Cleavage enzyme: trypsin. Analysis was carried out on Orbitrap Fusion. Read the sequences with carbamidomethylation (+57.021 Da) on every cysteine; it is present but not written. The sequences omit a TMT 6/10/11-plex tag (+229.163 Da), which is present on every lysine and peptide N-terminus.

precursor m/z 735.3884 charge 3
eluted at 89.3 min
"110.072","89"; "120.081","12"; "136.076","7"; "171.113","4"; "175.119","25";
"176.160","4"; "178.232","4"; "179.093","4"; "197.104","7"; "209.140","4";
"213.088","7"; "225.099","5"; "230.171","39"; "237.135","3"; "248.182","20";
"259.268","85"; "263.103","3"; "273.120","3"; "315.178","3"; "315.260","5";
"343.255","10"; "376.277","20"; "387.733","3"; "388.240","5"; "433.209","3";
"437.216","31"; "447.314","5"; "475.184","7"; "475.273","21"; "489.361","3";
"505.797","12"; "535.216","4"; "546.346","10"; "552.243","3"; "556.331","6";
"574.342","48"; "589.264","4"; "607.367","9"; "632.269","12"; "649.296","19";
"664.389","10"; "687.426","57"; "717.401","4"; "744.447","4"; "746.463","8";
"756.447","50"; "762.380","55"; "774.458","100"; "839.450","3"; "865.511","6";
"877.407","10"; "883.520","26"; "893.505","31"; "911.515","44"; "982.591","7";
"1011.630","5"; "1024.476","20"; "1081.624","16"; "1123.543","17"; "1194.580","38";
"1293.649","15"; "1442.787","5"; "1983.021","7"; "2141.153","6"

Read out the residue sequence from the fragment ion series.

From precursor m/z 735.3884 and charge 3+, the neutral mass comes to 2203.143 Da.

In the y series, reading runs from the C-terminus and begins at water plus a proton (19.018):
y1 175.119: +156.101 = R
y3 437.216: +262.097 = maybe D + F, or M + M; order not shown
y4 552.243: +115.027 = D
y5 649.296: +97.053 = P
y6 762.380: +113.084 = L/I
y7 877.407: +115.027 = D
y8 1024.476: +147.069 = F
y9 1123.543: +99.067 = V
y10 1194.580: +71.037 = A
y11 1293.649: +99.069 = V
Last y ion to MH+: 910.50 = a gap, left open

Reading from the N-terminal end, the b series starts at a proton (1.007):
b2 388.240: +387.233 = maybe A + S, or G + T, after taking off the terminal +229.16; order not shown
b3 475.273: +87.033 = S
b4 574.342: +99.069 = V
b5 687.426: +113.084 = L/I
b6 774.458: +87.032 = S
b7 911.515: +137.057 = H
b9 1081.624: +170.109 = maybe A + V, or G + L/I; order not shown
b 1442.787: +361.163 = a gap, left open

So far the sequence reads [387.233]SVLSHVAVFDLPD[262.097]R, with masses in place of the unread parts. L stands for leucine or isoleucine, which have the same mass.

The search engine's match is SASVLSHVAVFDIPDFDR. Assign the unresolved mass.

387.233 = [+229.1629]-SA (calculated 387.232)
262.097 = FD (calculated 262.095)
The peptide's calculated mass is 2203.148 Da.

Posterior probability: 0.99
Ion assignments: y1 (175.119), y3 (437.216), y4 (552.243), y5 (649.296), y6 (762.380), y7 (877.407), y8 (1024.476), y9 (1123.543), y10 (1194.580), y11 (1293.649), b2 (388.240), b3 (475.273), b4 (574.342), b5 (687.426), b6 (774.458), b7 (911.515), b8^2 (505.797), b9 (1081.624), b11^2 (664.389), b12 (1442.787), y2-NH3 (273.120), y4-NH3 (535.216), y5-NH3 (632.269), b4-H2O (556.331), b6-H2O (756.447), b7-H2O (893.505), a4 (546.346), a6 (746.463), a7 (883.520), int. VA (171.113), int. SH-CO (197.104), int. HV-CO (209.140), int. PD (213.088), int. SH (225.099), int. HV (237.135), int. FD (263.103), int. AVFD (433.209), int. PDFD (475.184), imm. H (110.072), imm. F (120.081), intact tag (230.171)